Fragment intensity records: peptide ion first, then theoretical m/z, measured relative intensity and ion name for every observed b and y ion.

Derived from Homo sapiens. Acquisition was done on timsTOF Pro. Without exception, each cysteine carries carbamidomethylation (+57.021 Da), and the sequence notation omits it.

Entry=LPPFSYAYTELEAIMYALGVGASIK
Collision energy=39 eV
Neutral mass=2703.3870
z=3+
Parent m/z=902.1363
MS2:
(260.197, 42) "y2"
(347.229, 21) "y3"
(418.266, 11) "y4"
(475.287, 34) "y5"
(489.785, 27) "y10++"
(542.297, 42) "b5"
(555.305, 6) "y11++"
(574.356, 19) "y6"
(631.377, 23) "y7"
(647.365, 100) "y13++"
(705.361, 12) "b6"
(744.461, 12) "y8"
(768.429, 37) "y15++"
(776.398, 16) "b7"
(815.499, 26) "y9"
(939.461, 24) "b8"
(978.562, 21) "y10"
(1109.602, 16) "y11"
(1125.572, 19) "y21++"
(1293.724, 21) "y13"

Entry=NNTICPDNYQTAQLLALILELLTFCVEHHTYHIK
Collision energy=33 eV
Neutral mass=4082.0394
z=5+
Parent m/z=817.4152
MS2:
(229.093, 20) "b2"
(330.141, 64) "b3"
(397.256, 32) "y3"
(443.225, 64) "b4"
(603.255, 31) "b5"
(662.317, 39) "y10++"
(735.851, 47) "y11++"
(786.375, 55) "y12++"
(798.426, 35) "y6"
(842.917, 48) "y13++"
(899.459, 60) "y14++"
(929.378, 37) "b8"
(935.485, 47) "y7"
(963.980, 100) "y15++"
(1020.522, 48) "y16++"
(1077.064, 29) "y17++"
(1092.442, 9) "b9"
(1133.606, 29) "y18++"
(1169.125, 25) "y19++"
(1225.667, 55) "y20++"
(1381.757, 39) "y23++"
(1470.695, 19) "y11"

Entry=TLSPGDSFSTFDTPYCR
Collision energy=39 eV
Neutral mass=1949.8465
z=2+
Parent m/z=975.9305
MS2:
(302.171, 60) "b3"
(335.150, 44) "y2"
(571.272, 95) "b6"
(595.266, 100) "y4"
(658.304, 70) "b7"
(696.313, 62) "y5"
(805.373, 69) "b8"
(811.340, 38) "y6"
(892.405, 40) "b9"
(958.409, 59) "y7"
(993.452, 44) "b10"
(1059.456, 34) "y8"
(1140.521, 17) "b11"
(1146.488, 44) "y9"
(1293.557, 6) "y10"
(1380.589, 7) "y11"

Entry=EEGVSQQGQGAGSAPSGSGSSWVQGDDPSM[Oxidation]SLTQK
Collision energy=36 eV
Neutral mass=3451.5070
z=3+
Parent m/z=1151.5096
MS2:
(275.171, 54) "y2"
(502.214, 37) "b5"
(576.335, 54) "y5"
(661.798, 59) "y12++"
(804.372, 36) "y14++"
(891.404, 43) "y16++"
(907.455, 18) "y8"
(943.412, 15) "b9"
(1022.482, 19) "y9"
(1071.470, 34) "b11"
(1083.984, 100) "y21++"
(1128.492, 23) "b12"
(1322.589, 80) "y12"